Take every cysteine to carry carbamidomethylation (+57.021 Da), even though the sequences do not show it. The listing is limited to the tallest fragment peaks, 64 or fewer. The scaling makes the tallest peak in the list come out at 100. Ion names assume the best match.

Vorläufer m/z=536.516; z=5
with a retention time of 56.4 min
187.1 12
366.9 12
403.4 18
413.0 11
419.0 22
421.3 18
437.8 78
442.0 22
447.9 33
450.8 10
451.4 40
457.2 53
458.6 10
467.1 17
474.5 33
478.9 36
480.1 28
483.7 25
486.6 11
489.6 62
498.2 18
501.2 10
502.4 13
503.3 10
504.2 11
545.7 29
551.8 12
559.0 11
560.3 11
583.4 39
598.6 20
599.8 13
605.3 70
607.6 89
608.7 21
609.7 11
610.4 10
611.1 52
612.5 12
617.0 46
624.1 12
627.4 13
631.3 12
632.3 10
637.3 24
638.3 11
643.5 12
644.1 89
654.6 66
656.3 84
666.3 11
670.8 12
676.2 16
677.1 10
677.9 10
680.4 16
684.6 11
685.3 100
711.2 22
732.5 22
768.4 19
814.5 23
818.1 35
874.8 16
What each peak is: 403.4 is y4 | 502.4 is y5 +V | 631.3 is y6 +E | 732.5 is y7 +T | 366.9 is y7++ | 559.0 is y11++ | 607.6 is y12++ +P | 656.3 is y13++ +P | 437.8 is y13+++ | 187.1 is b2 +DA | 643.5 is b6 | 685.3 is b12++ | 457.2 is b12+++ | 489.6 is b13+++ +P | 583.4 is b16+++ +PAL | 617.0 is b17+++ +T | 814.5 is y8-NH3
Suggested sequence: DAKKAEKLRQSLPPALTVTEVGKKA, probability 99%
PTMs: none; Explained intensity: 40%; Cleavages seen: 11 of 24; Protein: Large ribosomal subunit protein eL38B (rpl3802, Q09900); Protein's organism: Schizosaccharomyces pombe; Observed mass: 2677.544 Da; Residues the ladder does not order: D1-A2, K3-E6, K7-L12, A15-L16, G22-A25

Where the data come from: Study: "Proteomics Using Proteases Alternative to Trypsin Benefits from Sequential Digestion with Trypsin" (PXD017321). Source organism: Schizosaccharomyces pombe OY26. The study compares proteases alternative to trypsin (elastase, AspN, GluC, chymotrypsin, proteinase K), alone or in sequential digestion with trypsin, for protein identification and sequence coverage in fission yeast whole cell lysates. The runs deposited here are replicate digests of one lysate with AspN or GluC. Digestion was done with Asp-N. MS2 spectra: CID, acquired on LTQ Orbitrap Elite. MS2 resolution: low (0.5 m/z tolerance).